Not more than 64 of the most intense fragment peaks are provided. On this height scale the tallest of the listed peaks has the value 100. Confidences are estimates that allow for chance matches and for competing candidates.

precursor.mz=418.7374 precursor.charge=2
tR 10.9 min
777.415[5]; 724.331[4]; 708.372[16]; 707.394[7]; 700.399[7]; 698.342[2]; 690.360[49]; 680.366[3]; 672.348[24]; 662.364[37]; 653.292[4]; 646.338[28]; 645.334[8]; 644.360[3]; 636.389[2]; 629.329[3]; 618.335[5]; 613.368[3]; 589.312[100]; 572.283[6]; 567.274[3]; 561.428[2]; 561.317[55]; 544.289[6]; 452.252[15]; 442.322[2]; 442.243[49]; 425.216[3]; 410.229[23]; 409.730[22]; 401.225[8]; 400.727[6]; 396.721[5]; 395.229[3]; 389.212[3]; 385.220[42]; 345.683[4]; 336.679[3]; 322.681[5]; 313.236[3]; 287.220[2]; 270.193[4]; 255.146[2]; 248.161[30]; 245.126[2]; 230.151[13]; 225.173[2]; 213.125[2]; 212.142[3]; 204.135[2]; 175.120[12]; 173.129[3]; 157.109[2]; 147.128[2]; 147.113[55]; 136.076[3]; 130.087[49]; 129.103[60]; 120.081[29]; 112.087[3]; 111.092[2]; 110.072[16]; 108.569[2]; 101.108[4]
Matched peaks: {"147.11": "y(1)", "248.16": "y(2)", "395.23": "y(3)", "452.25": "y(4)", "567.27": "y(5)", "680.37": "y(6)", "270.19": "b(2)", "385.22": "b(3)", "442.24": "b(4)", "589.31": "b(5)", "690.36": "b(6)", "345.68": "b(6)^2", "129.10": "y(1)-18", "130.09": "y(1)-17", "230.15": "y(2)-18", "425.22": "b(4)-17", "572.28": "b(5)-17", "672.35": "b(6)-18", "336.68": "b(6)-18^2", "561.32": "a(5)", "662.36": "a(6)", "409.73": "parent-18^2", "101.11": "Imm-K", "112.09": "Imm-R-17", "120.08": "Imm-F", "410.23": "parent-18^2+i"}
Peptide matches:
  RIDGFTK (confident)
PTMs: none
Formula: C37H61N11O11
Mass error: +6.0 ppm
Intensity explained: 78%
Cleavages seen: 6 of 6
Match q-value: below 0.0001
Protein match: ATP binding putative nickel incorporation protein (MMP0271, Q6M0J9)
Species: Methanococcus maripaludis
Neutral mass: 835.460 Da
Order not shown by the fragments: none

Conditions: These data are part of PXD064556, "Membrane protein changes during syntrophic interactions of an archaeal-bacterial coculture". Organisms in this study: Nitratidesulfovibrio vulgaris str. Hildenborough and Methanococcus maripaludis S2. Sample details: material: whole cells; medium: CCMA medium, anaerobic, 37 °C; time: stationary phase. Digestion enzyme: trypsin. Fragmentation by HCD; spectra measured on Orbitrap Exploris 480.